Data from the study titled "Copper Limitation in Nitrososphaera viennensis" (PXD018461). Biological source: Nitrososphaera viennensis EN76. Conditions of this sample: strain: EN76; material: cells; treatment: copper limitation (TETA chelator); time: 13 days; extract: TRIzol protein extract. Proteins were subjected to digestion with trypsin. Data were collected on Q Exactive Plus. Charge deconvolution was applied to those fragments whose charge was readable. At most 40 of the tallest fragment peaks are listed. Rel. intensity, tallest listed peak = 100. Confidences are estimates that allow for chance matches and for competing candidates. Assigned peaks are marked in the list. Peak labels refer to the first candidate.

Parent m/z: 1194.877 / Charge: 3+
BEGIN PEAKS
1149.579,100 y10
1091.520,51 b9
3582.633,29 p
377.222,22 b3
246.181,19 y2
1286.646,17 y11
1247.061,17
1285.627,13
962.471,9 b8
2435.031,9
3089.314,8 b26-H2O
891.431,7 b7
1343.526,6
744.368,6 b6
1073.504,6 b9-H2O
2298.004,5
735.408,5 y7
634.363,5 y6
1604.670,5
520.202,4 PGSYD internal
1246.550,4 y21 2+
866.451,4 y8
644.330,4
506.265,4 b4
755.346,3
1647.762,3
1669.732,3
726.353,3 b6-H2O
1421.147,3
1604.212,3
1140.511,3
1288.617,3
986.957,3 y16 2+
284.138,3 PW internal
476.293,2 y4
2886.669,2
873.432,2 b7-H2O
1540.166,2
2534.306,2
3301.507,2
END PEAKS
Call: KTFEHTFAEPGSYDYYC(cam)SLHPWMTGTVMVK
Confidence in the match: fairly high
Mods: carbamidomethylation on C17
Bond coverage: 14 of 29
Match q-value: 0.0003
Protein match: Copper-containing nitrite reductase (NVIE_019250, A0A060HHW1)
Order not shown by the fragments: K1-F3, H5-T6, P10-D14, Y15-L19, P21-W22, G25-T26, V27-M28, V29-K30